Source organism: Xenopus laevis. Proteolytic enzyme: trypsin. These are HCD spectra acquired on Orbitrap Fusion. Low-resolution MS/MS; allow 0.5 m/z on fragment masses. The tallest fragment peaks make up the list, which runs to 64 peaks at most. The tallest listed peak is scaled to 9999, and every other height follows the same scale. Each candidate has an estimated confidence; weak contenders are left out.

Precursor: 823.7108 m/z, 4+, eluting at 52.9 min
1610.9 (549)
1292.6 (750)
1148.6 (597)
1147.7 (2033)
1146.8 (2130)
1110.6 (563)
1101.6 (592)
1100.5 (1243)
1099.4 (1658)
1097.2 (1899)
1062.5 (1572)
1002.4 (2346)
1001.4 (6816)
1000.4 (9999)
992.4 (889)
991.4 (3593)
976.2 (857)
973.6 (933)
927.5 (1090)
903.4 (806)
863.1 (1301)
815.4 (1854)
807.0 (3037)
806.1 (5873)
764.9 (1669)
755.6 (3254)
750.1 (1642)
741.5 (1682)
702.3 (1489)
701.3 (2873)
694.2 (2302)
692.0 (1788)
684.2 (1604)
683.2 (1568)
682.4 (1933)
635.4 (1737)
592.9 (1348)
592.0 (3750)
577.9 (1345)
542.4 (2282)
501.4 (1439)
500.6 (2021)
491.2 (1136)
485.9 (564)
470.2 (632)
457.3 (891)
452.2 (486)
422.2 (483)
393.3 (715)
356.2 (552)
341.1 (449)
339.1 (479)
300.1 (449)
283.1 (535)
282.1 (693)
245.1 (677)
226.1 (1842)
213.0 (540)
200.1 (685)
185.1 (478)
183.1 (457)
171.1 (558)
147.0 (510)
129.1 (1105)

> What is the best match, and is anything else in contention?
{"IGPKKPLPDHVSIVEPKDEIVPTTPISEQK": "confident"}

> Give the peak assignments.
y1+ 147.0; y4+ 491.2; y6+ 701.3; y8+ 903.4; y8++ 452.2; y9+ 1000.4; y9++ 500.6; y10+ 1099.4; b2+ 171.1; b10++ 542.4; b11++ 592.0; b12++ 635.4; b13++ 692.0; b14++ 741.5; b15+ 1610.9; b15++ 806.1; b18++ 976.2; b19+++ 694.2; b20++ 1097.2; b21++ 1146.8; b21+++ 764.9; y1-H2O+ 129.1; y6-NH3+ 684.2; y6+ isotope 702.3; y9+ isotope 1001.4; y10+ isotope 1100.5

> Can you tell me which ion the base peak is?
The peak at m/z 1000.4 is assigned to y9+, which represents the last 9 residues (PTTPISEQK), charge 1+.

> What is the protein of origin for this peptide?
Small ribosomal subunit protein uS3A (rps3-a, P02350), residues 198 to 227 (shared; other genes: 2).

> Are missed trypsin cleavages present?
Total missed: 2 (after K4 and K17).